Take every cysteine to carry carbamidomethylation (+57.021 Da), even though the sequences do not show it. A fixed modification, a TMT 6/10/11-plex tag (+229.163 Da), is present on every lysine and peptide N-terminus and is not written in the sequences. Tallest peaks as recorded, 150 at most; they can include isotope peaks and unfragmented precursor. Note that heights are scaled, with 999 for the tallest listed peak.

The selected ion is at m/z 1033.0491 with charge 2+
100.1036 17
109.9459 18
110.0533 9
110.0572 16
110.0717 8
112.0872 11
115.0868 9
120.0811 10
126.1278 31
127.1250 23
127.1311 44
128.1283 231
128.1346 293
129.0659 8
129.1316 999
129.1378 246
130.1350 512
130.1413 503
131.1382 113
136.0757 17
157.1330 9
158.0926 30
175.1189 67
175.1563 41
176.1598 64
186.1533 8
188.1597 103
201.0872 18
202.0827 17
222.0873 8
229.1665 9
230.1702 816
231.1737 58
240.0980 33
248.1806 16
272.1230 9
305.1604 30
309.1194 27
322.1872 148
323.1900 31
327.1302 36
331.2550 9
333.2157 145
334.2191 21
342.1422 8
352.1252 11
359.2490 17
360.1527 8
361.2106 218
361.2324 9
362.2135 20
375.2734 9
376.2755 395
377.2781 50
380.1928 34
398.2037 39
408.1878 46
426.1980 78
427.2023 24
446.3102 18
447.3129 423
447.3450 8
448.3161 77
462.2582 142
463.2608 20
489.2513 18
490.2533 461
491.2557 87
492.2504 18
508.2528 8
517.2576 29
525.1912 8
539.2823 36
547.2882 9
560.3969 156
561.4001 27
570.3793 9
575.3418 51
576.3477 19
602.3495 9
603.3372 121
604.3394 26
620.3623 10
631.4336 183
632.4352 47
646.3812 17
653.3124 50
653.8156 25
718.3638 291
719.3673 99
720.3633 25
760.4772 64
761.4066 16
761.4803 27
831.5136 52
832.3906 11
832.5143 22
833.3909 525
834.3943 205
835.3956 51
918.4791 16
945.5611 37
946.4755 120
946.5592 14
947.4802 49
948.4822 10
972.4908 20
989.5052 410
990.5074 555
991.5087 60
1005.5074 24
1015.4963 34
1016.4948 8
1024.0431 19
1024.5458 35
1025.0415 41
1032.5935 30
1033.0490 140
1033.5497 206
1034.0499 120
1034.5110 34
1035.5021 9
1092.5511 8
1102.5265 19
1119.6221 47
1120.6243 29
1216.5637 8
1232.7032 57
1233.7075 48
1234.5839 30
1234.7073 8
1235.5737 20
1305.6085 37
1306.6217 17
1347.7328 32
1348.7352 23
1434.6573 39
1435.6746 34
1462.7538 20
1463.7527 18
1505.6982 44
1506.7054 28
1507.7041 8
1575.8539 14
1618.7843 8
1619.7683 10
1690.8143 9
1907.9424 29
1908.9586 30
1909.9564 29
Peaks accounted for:
| m/z | ion |
|---|---|
| 376.2755 | y1 +K |
| 447.3129 | y2 +A |
| 560.3969 | y3 +I |
| 631.4336 | y4 +A |
| 760.4772 | y5 +E |
| 831.5136 | y6 +A |
| 945.5611 | y7 +N |
| 1119.6221 | y9 +SS |
| 1232.7032 | y10 +L |
| 1347.7328 | y11 +D |
| 1462.7538 | y12 +D |
| 1575.8539 | y13 +I |
| 361.2106 | b1 +M |
| 490.2533 | b2 +E |
| 603.3372 | b3 +I |
| 718.3638 | b4 +D |
| 833.3909 | b5 +D |
| 946.4755 | b6 +L |
| 1234.5839 | b9 +SSN |
| 1305.6085 | b10 +A |
| 1434.6573 | b11 +E |
| 1505.6982 | b12 +A |
| 1618.7843 | b13 +I |
| 359.2490 | y1-NH3 |
| 1015.4963 | b7-H2O |
| 1102.5265 | b8-H2O |
| 1216.5637 | b9-H2O |
| 333.2157 | a1 |
| 462.2582 | a2 |
| 575.3418 | a3 |
| 918.4791 | a6 |
| 1024.0431 | precursor-H2O²⁺ |
| 1033.0490 | precursor²⁺ |
| 201.0872 | int. AE |
| 202.0827 | int. SN |
| 272.1230 | int. AEA |
| 360.1527 | int. SSNA |
| 230.1702 | intact tag |
| 126.1278 | tag reporter |
| 127.1250 | tag reporter |
| 127.1311 | tag reporter |
| 128.1283 | tag reporter |
| 128.1346 | tag reporter |
| 129.1316 | tag reporter |
| 129.1378 | tag reporter |
| 130.1350 | tag reporter |
| 130.1413 | tag reporter |
| 131.1382 | tag reporter |
| 231.1737 | intact tag isotope |
| 334.2191 | a1 isotope |
| 362.2135 | b1 isotope |
| 377.2781 | y1 isotope |
| 448.3161 | y2 isotope |
| 463.2608 | a2 isotope |
| 491.2557 | b2 isotope |
| 561.4001 | y3 isotope |
| 576.3477 | a3 isotope |
| 604.3394 | b3 isotope |
| 632.4352 | y4 isotope |
| 719.3673 | b4 isotope |
| 761.4803 | y5 isotope |
| 832.5143 | y6 isotope |
| 834.3943 | b5 isotope |
| 835.3956 | b5 2nd isotope |
| 946.5592 | y7 isotope |
| 947.4802 | b6 isotope |
| 948.4822 | b6 2nd isotope |
| 1016.4948 | b7-H2O isotope |
| 1024.5458 | precursor-H2O²⁺ isotope |
| 1025.0415 | precursor-H2O²⁺ 2nd isotope |
| 1033.5497 | precursor²⁺ isotope |
| 1034.0499 | precursor²⁺ 2nd isotope |
| 1120.6243 | y9 isotope |
| 1233.7075 | y10 isotope |
| 1234.7073 | y10 2nd isotope |
| 1306.6217 | b10 isotope |
| 1348.7352 | y11 isotope |
| 1463.7527 | y12 isotope |
| 1506.7054 | b12 isotope |
| 1507.7041 | b12 2nd isotope |
Peptide call: MEIDDLSSNAEAIAK
Estimated probability: 0.99
Chemical formula: C82[13C]8H151N19[15N]2O31S
Monoisotopic mass: 2064.0815 Da
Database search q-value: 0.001
Protein: Myosin-8 (Myh8, P13542)
Location: 1229-1243
Measured neutral mass: 2064.084 Da

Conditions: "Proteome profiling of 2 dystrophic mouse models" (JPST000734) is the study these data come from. Species sampled: Mus musculus. Sample conditions: strain: C57BL/6 background; material: tibialis anterior muscle; health: mixed: healthy and Duchenne muscular dystrophy models; multiplexed genotypes: wild type, mdx, mdx52 (3 mice each); fraction: IEF fraction 09. Protein digestion was performed with trypsin. Measured on Q Exactive (HCD).